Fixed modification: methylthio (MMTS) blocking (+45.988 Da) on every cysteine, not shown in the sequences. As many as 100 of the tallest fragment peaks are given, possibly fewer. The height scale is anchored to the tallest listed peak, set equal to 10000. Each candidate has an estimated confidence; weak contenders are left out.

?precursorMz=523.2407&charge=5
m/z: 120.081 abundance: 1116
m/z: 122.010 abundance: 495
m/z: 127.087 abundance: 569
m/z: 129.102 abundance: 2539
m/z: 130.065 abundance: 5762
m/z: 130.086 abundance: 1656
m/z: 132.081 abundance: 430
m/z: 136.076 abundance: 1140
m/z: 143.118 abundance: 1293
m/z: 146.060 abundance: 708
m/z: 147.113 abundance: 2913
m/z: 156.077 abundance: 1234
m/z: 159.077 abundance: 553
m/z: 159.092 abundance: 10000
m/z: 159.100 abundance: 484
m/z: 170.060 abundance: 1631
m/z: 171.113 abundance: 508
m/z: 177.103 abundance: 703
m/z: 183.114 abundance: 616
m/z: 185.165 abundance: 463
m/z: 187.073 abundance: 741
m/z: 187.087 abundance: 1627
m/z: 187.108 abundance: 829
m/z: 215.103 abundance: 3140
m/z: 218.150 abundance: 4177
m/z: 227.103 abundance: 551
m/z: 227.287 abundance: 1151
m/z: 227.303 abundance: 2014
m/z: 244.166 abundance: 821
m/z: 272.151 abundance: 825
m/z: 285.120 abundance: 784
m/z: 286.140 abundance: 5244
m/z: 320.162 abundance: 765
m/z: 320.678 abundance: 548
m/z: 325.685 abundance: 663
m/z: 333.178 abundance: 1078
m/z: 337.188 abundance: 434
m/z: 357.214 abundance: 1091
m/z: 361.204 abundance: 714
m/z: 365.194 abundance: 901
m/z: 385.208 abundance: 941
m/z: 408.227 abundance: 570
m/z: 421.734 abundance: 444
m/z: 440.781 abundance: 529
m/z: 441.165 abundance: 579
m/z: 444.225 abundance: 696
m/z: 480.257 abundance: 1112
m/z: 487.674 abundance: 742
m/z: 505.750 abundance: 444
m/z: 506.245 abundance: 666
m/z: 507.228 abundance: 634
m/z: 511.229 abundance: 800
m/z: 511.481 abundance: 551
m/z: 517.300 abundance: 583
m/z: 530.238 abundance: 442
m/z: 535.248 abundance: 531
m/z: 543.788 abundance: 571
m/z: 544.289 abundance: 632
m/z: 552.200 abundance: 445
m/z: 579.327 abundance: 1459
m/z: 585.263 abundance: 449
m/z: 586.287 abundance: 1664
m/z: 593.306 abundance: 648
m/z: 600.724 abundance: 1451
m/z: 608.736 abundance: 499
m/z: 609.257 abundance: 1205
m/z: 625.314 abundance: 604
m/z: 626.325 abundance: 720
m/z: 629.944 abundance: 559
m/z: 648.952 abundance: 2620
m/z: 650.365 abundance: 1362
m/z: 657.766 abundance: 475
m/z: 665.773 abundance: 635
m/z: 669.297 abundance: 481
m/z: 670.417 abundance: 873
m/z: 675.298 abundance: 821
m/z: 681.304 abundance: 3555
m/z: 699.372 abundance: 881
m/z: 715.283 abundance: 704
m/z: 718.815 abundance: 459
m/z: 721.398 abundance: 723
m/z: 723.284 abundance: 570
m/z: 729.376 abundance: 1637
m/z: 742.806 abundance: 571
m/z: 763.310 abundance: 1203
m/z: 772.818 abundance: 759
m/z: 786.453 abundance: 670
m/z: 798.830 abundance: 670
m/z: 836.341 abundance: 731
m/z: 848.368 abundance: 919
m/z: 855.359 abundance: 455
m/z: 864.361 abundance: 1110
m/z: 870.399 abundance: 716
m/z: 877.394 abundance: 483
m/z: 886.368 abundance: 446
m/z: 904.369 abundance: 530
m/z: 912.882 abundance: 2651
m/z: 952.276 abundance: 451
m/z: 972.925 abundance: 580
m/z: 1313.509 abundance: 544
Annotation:
- y_1, 147.113
- y_2, 218.150
- y_3, 333.178
- y_5, 517.300
- y_7, 729.376
- y_7^2, 365.194
- y_8^2, 421.734
- y_12^2, 675.298
- y_13^2, 718.815
- y_17^3, 629.944
- y_18^2, 972.925
- y_18^3, 648.952
- y_19^3, 681.304
- b_2, 215.103
- b_3, 286.140
- b_4, 385.208
- b_14^2, 772.818
- y_1-H2O, 129.102
- y_1-NH3, 130.086
- a_2, 187.108
- a_4, 357.214
- immonium W, 159.092
Top candidate: VDAVWPGWGHASENPELPDALDAK plus a calcium ion in place of two protons (+37.947 Da), site not determined
Estimated confidence: 0.90
Measured neutral mass: 2611.167 Da

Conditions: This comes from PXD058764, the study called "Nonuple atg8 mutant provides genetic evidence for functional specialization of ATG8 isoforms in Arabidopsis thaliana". Sample origin: Arabidopsis thaliana. The sample: strain: Col-0; material: seedlings, 7-day-old; extract: streptavidin pull-down of biotinylated proteins, on-bead trypsin digest. Proteolysis was carried out with trypsin. Instrument used: Orbitrap Exploris 480. Fragmentation used: HCD.